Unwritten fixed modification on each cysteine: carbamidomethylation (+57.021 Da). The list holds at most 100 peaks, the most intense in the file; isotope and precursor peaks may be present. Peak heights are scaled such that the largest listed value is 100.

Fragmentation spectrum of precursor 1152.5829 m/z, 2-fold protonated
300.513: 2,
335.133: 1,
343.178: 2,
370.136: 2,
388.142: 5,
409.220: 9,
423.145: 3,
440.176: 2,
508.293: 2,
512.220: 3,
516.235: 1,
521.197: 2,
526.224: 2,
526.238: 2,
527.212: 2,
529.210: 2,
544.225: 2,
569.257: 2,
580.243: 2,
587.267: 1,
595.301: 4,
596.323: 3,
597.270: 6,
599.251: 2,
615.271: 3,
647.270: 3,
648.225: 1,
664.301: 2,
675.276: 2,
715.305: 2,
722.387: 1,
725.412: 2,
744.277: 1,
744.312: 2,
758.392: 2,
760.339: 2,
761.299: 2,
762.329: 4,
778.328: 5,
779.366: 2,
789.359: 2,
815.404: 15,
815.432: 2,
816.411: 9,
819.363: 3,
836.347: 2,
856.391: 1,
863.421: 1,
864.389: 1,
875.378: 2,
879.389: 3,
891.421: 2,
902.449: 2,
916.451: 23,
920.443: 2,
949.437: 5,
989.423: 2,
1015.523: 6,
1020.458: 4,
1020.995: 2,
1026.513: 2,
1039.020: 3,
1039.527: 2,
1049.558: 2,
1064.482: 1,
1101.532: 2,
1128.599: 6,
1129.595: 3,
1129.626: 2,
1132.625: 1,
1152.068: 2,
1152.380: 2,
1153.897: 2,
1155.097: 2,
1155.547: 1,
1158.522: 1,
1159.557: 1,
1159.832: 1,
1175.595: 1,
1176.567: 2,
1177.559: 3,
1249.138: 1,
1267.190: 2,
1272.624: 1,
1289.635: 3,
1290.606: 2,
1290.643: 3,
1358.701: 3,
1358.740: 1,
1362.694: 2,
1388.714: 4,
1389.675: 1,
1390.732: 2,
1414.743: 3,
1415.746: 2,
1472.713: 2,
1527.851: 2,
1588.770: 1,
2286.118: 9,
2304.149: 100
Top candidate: NINDSAYLGDLLVTGYSVFSR (0.99)
Monoisotopic mass: 2303.1434 Da
Error: +3.4 ppm
Bonds covered: 11 of 20
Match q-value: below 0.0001
Measured neutral mass: 2303.151 Da
Residues the ladder does not order: N1-I2, N3-A6, G9-L11, Y16-S17, F19-R21
Peak identities: parent at 2304.149 | y8 at 916.451 | y7 at 815.404 | y3 at 409.220 | y7 iso1 at 816.411 | y9 at 1015.523 | b6-H2O at 597.270 | y10 at 1128.599 | b7 at 778.328 | b13 at 1388.714 | b12 at 1289.635 | y19++ at 1039.020 | b6 at 615.271 | y10 iso1 at 1129.595 | b12 iso1 at 1290.643 | b8 at 891.421 | b4-NH3 at 440.176 | b14-NH3 at 1472.713 | y4 at 508.293 | b5-NH3 at 527.212 | b7-H2O at 760.339 | b7-NH3 at 761.299 | b11 at 1176.567 | y6 at 758.392 | b5-H2O at 526.224 | y19++ iso1 at 1039.527 | b12-NH3 at 1272.624 | a8 at 863.421 | b11-H2O at 1158.522

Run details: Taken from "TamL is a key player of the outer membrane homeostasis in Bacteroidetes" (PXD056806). Source species: Flavobacterium johnsoniae. Conditions of this sample: medium: CYE medium. The protein sample was treated with trypsin for digestion. The mass spectrometer was timsTOF Pro.